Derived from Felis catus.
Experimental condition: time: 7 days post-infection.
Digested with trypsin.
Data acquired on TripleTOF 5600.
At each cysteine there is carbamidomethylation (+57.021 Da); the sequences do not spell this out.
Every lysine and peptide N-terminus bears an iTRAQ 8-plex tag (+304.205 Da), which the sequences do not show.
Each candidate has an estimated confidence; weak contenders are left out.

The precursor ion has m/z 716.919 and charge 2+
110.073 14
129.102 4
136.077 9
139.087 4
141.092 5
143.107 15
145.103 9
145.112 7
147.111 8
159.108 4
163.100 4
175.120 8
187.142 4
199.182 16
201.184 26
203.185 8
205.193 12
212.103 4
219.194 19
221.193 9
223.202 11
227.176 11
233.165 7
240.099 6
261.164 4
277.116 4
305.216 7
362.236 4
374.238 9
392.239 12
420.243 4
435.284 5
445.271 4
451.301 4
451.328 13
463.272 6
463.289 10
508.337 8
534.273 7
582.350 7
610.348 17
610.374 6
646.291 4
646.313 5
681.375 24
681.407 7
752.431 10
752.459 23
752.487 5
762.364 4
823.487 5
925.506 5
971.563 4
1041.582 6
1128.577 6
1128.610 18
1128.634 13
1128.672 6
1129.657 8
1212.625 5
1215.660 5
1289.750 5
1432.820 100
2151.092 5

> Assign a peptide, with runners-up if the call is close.
SAFAPFGK, 98%

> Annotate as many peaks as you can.
| m/z | ion |
|---|---|
| 508.34 | y2 |
| 752.46 | y4 |
| 823.49 | y5 |
| 392.24 | b1 |
| 463.29 | b2 |
| 610.35 | b3 |
| 681.38 | b4 |
| 925.51 | b6 |
| 445.27 | b2-H2O |
| 435.28 | a2 |
| 582.35 | a3 |